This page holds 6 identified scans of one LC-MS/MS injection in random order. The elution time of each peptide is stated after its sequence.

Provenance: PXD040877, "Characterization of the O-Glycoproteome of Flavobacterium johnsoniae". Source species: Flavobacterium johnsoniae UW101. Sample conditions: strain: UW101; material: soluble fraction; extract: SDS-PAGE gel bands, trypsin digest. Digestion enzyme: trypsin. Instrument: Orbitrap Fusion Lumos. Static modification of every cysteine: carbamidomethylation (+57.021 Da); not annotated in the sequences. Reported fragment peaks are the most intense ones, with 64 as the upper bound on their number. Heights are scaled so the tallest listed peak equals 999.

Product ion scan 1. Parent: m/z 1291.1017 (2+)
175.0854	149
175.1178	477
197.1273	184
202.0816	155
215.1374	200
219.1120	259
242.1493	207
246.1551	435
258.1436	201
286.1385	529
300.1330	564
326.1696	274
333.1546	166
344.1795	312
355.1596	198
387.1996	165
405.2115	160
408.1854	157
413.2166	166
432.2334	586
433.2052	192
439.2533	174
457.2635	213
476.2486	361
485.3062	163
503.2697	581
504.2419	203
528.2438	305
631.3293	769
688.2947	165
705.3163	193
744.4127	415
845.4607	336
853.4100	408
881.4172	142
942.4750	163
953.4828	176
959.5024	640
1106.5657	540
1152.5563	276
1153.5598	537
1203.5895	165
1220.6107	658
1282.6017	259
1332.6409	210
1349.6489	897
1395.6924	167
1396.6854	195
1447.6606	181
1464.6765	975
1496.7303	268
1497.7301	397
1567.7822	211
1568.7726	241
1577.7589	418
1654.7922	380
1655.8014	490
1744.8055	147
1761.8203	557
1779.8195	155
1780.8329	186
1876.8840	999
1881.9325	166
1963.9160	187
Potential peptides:
1) DGIFANSPW(+15.99)IDENFNTIQAWAR | 90%
Peak labels: 175.1178 y1 +R, 246.1551 y2 +A, 432.2334 y3 +W, 503.2697 y4 +A, 631.3293 y5 +Q, 744.4127 y6 +I, 845.4607 y7 +T, 959.5024 y8 +N, 1106.5657 y9 +F, 1220.6107 y10 +N, 1349.6489 y11 +E, 1464.6765 y12 +D, 1577.7589 y13 +I, 1779.8195 y14 +W(+15.99), 1876.8840 y15 +P, 1963.9160 y16 +S, 286.1385 b3 +DGI, 433.2052 b4 +F, 504.2419 b5 +A, 705.3163 b7 +NS, 942.4750 y8-NH3, 1203.5895 y10-NH3, 1447.6606 y12-NH3, 1761.8203 y14-H2O, 881.4172 y14-H2O^2, 688.2947 b7-NH3, 258.1436 a3, 405.2115 a4, 476.2486 a5, 197.1273 TI-H2O internal, 202.0816 NS internal, 215.1374 TI internal, 219.1120 FA internal, 242.1493 IQ internal, 300.1330 PW(+15.99) internal, 333.1546 FAN internal, 413.2166 PW(+15.99)I internal, 528.2438 PW(+15.99)ID internal, 1780.8329 y14 M+1
tR = 50.6 min

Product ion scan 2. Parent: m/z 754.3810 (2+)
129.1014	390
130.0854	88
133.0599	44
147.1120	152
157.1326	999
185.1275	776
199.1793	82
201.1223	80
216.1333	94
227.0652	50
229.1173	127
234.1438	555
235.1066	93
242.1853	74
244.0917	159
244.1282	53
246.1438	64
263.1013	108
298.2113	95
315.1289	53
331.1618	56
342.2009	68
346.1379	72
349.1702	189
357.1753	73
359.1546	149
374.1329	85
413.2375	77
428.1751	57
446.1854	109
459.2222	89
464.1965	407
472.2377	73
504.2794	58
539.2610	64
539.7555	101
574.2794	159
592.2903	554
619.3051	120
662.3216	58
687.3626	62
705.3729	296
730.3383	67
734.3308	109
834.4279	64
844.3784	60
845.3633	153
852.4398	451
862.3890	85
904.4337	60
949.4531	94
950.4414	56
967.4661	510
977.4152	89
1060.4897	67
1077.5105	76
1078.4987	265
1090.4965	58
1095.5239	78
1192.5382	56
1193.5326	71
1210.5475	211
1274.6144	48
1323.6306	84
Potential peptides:
1) ALLDQN(+0.98)FIKDDSK | 99%
Peak labels: 147.1120 y1 +K, 234.1438 y2 +S, 349.1702 y3 +D, 464.1965 y4 +D, 592.2903 y5 +K, 705.3729 y6 +I, 852.4398 y7 +F, 967.4661 y8 +N(+0.98), 1095.5239 y9 +Q, 1210.5475 y10 +D, 1323.6306 y11 +L, 662.3216 y11^2, 185.1275 b2 +AL, 298.2113 b3 +L, 413.2375 b4 +D, 1274.6144 b11, 129.1014 y1-H2O, 130.0854 y1-NH3, 216.1333 y2-H2O, 331.1618 y3-H2O, 446.1854 y4-H2O, 574.2794 y5-H2O, 687.3626 y6-H2O, 834.4279 y7-H2O, 949.4531 y8-H2O, 950.4414 y8-NH3, 1077.5105 y9-H2O, 1078.4987 y9-NH3, 539.2610 y9-H2O^2, 539.7555 y9-NH3^2, 1192.5382 y10-H2O, 1193.5326 y10-NH3, 157.1326 a2, 201.1223 LD-CO internal, 229.1173 LD internal, 235.1066 N(+0.98)F-CO internal, 242.1853 IK internal, 244.0917 DQ internal, 244.1282 KD internal, 263.1013 N(+0.98)F internal, 342.2009 LLD internal, 357.1753 LDQ internal, 359.1546 KDD internal, 472.2377 IKDD internal, 504.2794 N(+0.98)FIK internal
tR = 32.8 min

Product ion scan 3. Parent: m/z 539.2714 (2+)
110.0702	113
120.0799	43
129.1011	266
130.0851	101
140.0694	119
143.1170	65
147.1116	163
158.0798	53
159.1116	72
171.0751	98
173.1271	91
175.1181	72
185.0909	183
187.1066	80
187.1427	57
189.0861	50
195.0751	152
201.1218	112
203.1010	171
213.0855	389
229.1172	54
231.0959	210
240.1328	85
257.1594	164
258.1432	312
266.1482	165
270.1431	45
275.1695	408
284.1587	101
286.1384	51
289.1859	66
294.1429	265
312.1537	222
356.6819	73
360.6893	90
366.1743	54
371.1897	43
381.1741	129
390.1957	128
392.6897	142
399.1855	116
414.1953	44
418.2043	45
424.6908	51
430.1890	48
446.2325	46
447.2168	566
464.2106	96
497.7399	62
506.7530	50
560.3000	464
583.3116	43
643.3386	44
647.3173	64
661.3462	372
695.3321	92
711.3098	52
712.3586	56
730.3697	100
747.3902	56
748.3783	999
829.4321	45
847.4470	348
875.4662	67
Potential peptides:
1) ETVSTIGN(+0.98)QK | 99%
Peak labels: 147.1116 y1 +K, 275.1695 y2 +Q, 390.1957 y3 +N(+0.98), 447.2168 y4 +G, 560.3000 y5 +I, 661.3462 y6 +T, 748.3783 y7 +S, 847.4470 y8 +V, 231.0959 b2 +ET, 129.1011 y1-H2O, 130.0851 y1-NH3, 257.1594 y2-H2O, 258.1432 y2-NH3, 430.1890 y4-NH3, 643.3386 y6-H2O, 730.3697 y7-H2O, 829.4321 y8-H2O, 213.0855 b2-H2O, 312.1537 b3-H2O, 399.1855 b4-H2O, 203.1010 a2, 159.1116 VS-CO internal, 171.0751 ST-H2O internal, 173.1271 TV-CO internal, 187.1066 VS internal, 189.0861 ST internal, 201.1218 TV internal, 286.1384 IGN(+0.98) internal, 414.1953 IGN(+0.98)Q internal
tR = 21.7 min

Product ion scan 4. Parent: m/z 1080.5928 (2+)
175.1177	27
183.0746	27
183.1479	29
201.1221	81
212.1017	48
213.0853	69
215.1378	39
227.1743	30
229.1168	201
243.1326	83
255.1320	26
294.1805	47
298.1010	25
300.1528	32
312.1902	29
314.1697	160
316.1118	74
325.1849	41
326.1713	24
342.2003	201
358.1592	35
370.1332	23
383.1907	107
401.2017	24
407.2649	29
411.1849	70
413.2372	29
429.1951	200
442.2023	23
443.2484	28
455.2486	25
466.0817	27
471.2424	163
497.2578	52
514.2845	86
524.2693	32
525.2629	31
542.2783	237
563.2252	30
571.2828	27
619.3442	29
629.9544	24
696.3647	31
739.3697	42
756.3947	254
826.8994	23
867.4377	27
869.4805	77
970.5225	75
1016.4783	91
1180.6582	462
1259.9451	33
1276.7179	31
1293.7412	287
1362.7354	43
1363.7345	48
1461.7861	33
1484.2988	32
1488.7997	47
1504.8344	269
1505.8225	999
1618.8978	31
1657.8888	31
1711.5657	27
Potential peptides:
1) DLIEAIPN(+0.98)LPITLPANELGR | 98%
Peak labels: 175.1177 y1 +R, 756.3947 y7, 869.4805 y8 +L, 970.5225 y9 +T, 1180.6582 y11 +PI, 1293.7412 y12 +L, 1505.8225 y14 +PN(+0.98), 1618.8978 y15 +I, 229.1168 b2 +DL, 342.2003 b3 +I, 471.2424 b4 +E, 542.2783 b5 +A, 867.4377 b8 +IPN(+0.98), 571.2828 y5-NH3, 739.3697 y7-NH3, 1276.7179 y12-NH3, 1488.7997 y14-NH3, 524.2693 b5-H2O, 201.1221 a2, 443.2484 a4, 514.2845 a5, 213.0853 PN(+0.98) internal, 215.1378 IT internal, 227.1743 LI internal, 243.1326 IE internal, 294.1805 PIT-H2O internal, 300.1528 ELG internal, 312.1902 PIT internal, 314.1697 IEA internal, 326.1713 IPN(+0.98) internal, 525.2629 PANEL internal
tR = 51.4 min

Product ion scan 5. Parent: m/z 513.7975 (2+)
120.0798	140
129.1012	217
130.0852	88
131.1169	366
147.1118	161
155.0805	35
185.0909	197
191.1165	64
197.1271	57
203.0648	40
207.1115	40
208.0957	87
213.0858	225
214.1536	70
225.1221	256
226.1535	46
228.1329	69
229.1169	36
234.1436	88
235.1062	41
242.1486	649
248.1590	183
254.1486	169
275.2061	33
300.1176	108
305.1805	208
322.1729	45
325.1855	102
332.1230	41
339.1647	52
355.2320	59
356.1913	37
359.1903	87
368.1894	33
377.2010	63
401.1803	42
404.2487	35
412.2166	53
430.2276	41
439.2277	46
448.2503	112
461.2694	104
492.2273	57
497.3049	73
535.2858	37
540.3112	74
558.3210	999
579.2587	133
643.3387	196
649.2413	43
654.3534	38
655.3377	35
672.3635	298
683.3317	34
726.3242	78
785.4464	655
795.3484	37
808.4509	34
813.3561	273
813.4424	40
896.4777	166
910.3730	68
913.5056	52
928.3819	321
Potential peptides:
1) LQLNPGVASK | 99%
Peak labels: 147.1118 y1 +K, 234.1436 y2 +S, 305.1805 y3 +A, 404.2487 y4 +V, 461.2694 y5 +G, 558.3210 y6 +P, 672.3635 y7 +N, 785.4464 y8 +L, 913.5056 y9 +Q, 242.1486 b2 +LQ, 355.2320 b3 +L, 129.1012 y1-H2O, 130.0852 y1-NH3, 540.3112 y6-H2O, 654.3534 y7-H2O, 655.3377 y7-NH3, 896.4777 y9-NH3, 448.2503 y9-H2O^2, 225.1221 b2-NH3, 214.1536 a2, 155.0805 PG internal, 228.1329 LN internal, 254.1486 PGV internal, 325.1855 LNP internal, 356.1913 QLN internal, 368.1894 NPGV internal, 412.2166 PGVAS internal
tR = 26.6 min

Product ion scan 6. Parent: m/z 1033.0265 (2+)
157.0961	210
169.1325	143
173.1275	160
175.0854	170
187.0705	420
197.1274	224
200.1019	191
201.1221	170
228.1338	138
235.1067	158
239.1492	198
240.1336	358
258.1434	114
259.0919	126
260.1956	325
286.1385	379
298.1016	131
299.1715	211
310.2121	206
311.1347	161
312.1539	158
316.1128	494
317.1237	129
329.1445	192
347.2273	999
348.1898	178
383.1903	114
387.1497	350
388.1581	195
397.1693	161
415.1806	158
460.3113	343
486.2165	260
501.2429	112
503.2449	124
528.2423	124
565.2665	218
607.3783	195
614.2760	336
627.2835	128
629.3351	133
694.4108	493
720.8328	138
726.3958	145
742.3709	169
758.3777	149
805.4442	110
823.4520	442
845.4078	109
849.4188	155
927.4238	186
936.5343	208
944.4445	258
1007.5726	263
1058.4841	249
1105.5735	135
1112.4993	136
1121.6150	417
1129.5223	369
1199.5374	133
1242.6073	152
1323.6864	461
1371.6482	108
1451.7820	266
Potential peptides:
1) VGEEAQKW(+15.99)NAIESFISLK | 90%
Peak labels: 260.1956 y2 +LK, 347.2273 y3 +S, 460.3113 y4 +I, 607.3783 y5 +F, 694.4108 y6 +S, 823.4520 y7 +E, 936.5343 y8 +I, 1007.5726 y9 +A, 1121.6150 y10 +N, 1323.6864 y11 +W(+15.99), 1451.7820 y12 +K, 726.3958 y12^2, 157.0961 b2 +VG, 286.1385 b3 +E, 415.1806 b4 +E, 486.2165 b5 +A, 614.2760 b6 +Q, 742.3709 b7 +K, 944.4445 b8 +W(+15.99), 1058.4841 b9 +N, 1129.5223 b10 +A, 565.2665 b10^2, 1242.6073 b11 +I, 1371.6482 b12 +E, 805.4442 y7-H2O, 397.1693 b4-H2O, 927.4238 b8-NH3, 1112.4993 b10-NH3, 720.8328 b13-H2O^2, 258.1434 a3, 173.1275 IS-CO internal, 187.0705 GE internal, 200.1019 AQ internal, 201.1221 IS internal, 235.1067 SF internal, 259.0919 EE internal, 298.1016 GEE-H2O internal, 299.1715 NAI internal, 311.1347 EAQ-H2O internal, 316.1128 GEE internal, 317.1237 W(+15.99)N internal, 329.1445 EAQ internal, 348.1898 SFI internal, 387.1497 GEEA internal, 388.1581 W(+15.99)NA internal, 501.2429 W(+15.99)NAI internal
tR = 39.1 min